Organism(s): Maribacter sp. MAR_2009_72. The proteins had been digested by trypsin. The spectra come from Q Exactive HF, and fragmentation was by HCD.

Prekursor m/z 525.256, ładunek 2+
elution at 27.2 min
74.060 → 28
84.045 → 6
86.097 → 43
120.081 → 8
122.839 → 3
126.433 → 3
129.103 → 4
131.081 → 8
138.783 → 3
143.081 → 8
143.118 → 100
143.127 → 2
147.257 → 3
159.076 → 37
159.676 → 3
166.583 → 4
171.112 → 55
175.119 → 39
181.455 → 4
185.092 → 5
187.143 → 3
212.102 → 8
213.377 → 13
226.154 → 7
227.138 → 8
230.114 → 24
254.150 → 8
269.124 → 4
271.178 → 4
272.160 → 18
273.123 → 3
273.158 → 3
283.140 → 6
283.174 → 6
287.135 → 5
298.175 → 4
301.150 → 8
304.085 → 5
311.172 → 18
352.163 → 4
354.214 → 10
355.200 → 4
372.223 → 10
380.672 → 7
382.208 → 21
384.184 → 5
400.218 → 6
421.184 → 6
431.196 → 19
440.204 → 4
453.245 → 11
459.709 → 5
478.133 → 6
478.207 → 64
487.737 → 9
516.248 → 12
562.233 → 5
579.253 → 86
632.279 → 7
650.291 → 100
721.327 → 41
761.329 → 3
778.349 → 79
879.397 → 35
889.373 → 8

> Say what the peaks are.
* 74.060 = immonium T
* 86.097 = immonium L/I
* 131.081 = int(TG-28)
* 143.081 = int(AA)
* 143.118 = a2
* 159.076 = int(TG)
* 171.112 = b2
* 175.119 = y1
* 212.102 = int(TGA-18)
* 230.114 = int(TGA)
* 254.150 = b3-18
* 272.160 = b3
* 301.150 = int(TGAA)
* 311.172 = b4-18
* 352.163 = y7-18^2
* 372.223 = a5
* 380.672 = y8-18^2
* 382.208 = b5-18
* 400.218 = b5
* 421.184 = y3
* 431.196 = y9-18^2
* 440.204 = y9^2
* 453.245 = b6-18
* 478.207 = y4
* 487.737 = y10-18^2
* 516.248 = p-18^2
* 562.233 = y5-17
* 579.253 = y5
* 632.279 = y6-18
* 650.291 = y6
* 721.327 = y7
* 761.329 = y8-17
* 778.349 = y8
* 879.397 = y9

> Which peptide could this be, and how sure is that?
GLTGAATGMDR
Confidence: confident
Competing matches: n/a

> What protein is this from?
Uridylate kinase (pyrH, A0A1H4MQM4, Maribacter dokdonensis), residues 57 to 67.

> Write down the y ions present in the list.
y1, y3, y4, y5, y6, y7, y8 and y9.

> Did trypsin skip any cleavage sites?
Missed sites: 0.